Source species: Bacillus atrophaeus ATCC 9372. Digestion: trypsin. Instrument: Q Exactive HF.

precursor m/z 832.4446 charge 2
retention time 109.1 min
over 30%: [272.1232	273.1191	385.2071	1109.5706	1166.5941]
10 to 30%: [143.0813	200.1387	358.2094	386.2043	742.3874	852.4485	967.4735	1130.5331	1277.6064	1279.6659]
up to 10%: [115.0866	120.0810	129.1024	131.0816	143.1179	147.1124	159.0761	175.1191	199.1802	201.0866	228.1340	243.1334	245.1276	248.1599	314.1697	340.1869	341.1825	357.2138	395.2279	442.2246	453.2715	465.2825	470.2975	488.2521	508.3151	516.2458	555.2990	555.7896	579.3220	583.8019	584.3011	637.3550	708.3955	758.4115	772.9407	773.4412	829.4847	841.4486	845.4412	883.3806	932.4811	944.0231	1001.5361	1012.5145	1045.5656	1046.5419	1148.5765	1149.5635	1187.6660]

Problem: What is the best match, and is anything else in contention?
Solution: AAELIGPGNVYSFGIR, 0.99

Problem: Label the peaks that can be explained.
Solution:
175.1191,y1 +R
579.3220,y5
742.3874,y6 +Y
841.4486,y7 +V
1012.5145,y9 +GN
1109.5706,y10 +P
1166.5941,y11 +G
583.8019,y11^2
1279.6659,y12 +I
143.0813,b2 +AA
272.1232,b3 +E
385.2071,b4 +L
1148.5765,y11-H2O
1149.5635,y11-NH3
115.0866,a2
357.2138,a4
201.0866,int AE
243.1334,int EL
314.1697,int AEL
120.0810,imm(F)
584.3011,y11^2+i
Probably co-isolated: SANIFYDGSAELFTK, 2+, precursor 831.90. Ions: y1 147.1124, b2 159.0761, y2 248.1599, b3 273.1191, b4 386.2043, y3 395.2279, y4 508.3151, y5 637.3550, y6 708.3955, y8 852.4485, y9 967.4735, y10 1130.5331, y11 1277.6064